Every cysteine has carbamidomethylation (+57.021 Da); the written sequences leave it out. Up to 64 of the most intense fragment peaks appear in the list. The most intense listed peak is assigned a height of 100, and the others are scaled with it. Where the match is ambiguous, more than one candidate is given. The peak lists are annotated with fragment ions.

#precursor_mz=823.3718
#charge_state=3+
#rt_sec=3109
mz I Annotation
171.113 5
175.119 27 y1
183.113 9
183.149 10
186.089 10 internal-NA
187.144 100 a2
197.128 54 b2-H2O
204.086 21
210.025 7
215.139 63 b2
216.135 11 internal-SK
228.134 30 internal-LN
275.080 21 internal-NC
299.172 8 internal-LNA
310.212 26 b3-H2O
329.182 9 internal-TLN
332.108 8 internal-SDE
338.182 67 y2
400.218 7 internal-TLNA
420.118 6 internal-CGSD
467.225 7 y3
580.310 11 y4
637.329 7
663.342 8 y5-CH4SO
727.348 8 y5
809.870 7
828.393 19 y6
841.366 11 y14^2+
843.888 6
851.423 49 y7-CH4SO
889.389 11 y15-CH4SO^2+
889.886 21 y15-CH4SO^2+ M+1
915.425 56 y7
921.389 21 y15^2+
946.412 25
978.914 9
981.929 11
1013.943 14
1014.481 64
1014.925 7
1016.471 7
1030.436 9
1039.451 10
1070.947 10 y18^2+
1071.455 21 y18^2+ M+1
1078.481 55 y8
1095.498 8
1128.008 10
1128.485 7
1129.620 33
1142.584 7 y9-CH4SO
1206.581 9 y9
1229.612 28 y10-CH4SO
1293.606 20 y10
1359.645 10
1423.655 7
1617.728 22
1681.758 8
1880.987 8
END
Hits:
- ITLNANCGSDESKYSTM(ox)LEYR [99%]
Elemental formula: C102H162N28O39S2; Calculated mass: 2467.0995 Da; Backbone bonds with an ion: 14 of 20; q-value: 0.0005; Source protein: KY-like immunoglobulin-like domain-containing protein (DPMN_098605, A0A9D4LCH7); Protein positions: 200-220; Observed mass: 2467.094 Da

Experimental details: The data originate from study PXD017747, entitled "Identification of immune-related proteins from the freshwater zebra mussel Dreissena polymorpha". Species: Dreissena polymorpha. The digesting enzyme was trypsin. The mass spectrometer used for acquisition was Q Exactive HF.